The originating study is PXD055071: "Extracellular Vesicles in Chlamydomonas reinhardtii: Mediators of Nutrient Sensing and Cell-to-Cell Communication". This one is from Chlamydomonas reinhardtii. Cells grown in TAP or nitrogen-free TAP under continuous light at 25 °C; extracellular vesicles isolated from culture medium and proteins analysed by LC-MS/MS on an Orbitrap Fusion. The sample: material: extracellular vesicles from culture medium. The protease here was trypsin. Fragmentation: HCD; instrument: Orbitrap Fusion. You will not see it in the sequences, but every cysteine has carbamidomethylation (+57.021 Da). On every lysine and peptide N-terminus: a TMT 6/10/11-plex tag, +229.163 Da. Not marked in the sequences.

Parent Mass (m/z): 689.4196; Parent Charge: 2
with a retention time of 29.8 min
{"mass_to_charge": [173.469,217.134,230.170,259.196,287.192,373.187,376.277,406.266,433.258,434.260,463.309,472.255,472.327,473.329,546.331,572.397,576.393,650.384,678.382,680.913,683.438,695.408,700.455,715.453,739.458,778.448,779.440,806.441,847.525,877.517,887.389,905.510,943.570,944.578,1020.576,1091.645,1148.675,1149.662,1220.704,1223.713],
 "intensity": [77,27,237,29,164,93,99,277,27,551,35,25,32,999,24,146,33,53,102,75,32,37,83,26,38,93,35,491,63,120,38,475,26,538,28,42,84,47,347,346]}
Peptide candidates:
- GFPFQVPK (prob. 99%)
Modifications: only the fixed ones; Elemental formula: C62[13C]8H106N12[15N]2O14; Theoretical neutral mass: 1376.8222 Da; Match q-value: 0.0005; Protein match: peptidylprolyl isomerase (CHLRE_03g189800v5, A8IRU6); Residues: 200-207; Organism: Chlamydomonas reinhardtii; Residues whose order the peaks leave open: none
Fragment assignments: 230.170 (cleaved tag), 259.196 (a1), 287.192 (b1), 373.187 (PFQ internal), 376.277 (y1), 406.266 (a2), 434.260 (b2), 472.255 (PFQV internal), 473.329 (y2), 546.331 (y7++), 572.397 (y3), 650.384 (a4), 678.382 (b4), 700.455 (y4), 778.448 (a5), 806.441 (b5), 847.525 (y5), 877.517 (a6), 905.510 (b6), 944.578 (y6), 1091.645 (y7)